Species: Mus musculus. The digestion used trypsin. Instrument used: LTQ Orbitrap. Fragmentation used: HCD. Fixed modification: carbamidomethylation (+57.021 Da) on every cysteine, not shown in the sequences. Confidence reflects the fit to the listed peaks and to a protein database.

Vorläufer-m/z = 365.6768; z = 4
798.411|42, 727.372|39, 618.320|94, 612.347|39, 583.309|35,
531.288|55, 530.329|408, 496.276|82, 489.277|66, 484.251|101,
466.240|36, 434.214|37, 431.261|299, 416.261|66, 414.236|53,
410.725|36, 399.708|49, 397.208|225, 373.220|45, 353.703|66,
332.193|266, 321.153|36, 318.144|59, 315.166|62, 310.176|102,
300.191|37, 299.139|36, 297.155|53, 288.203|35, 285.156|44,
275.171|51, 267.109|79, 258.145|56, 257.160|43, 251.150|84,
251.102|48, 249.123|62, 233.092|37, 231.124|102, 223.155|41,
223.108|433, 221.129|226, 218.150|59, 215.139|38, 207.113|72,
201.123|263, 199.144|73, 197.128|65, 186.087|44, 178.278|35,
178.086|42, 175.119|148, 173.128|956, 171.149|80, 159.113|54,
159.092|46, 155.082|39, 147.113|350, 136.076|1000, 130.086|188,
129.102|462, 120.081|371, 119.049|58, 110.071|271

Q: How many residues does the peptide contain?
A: It has 12 residues.

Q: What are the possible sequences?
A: TFSYYADKHEAK
Assignment confidence: 99%

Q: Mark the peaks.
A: 110.071 -> immonium H, 120.081 -> immonium F, 129.102 -> y1-H2O, 130.086 -> y1-NH3, 136.076 -> immonium Y, 147.113 -> y1, 201.123 -> y2-NH3, 218.150 -> y2, 221.129 -> a2, 249.123 -> b2, 315.166 -> internal ADK, 318.144 -> b3-H2O, 399.708 -> y7++, 466.240 -> y4-H2O, 484.251 -> y4, 612.347 -> y5, 727.372 -> y6, 798.411 -> y7
Likely interfering peptide: KIGDTSVSYK (3+), giving 310.176 -> y2, 397.208 -> y3, 414.236 -> b4, 496.276 -> y4, 583.309 -> y5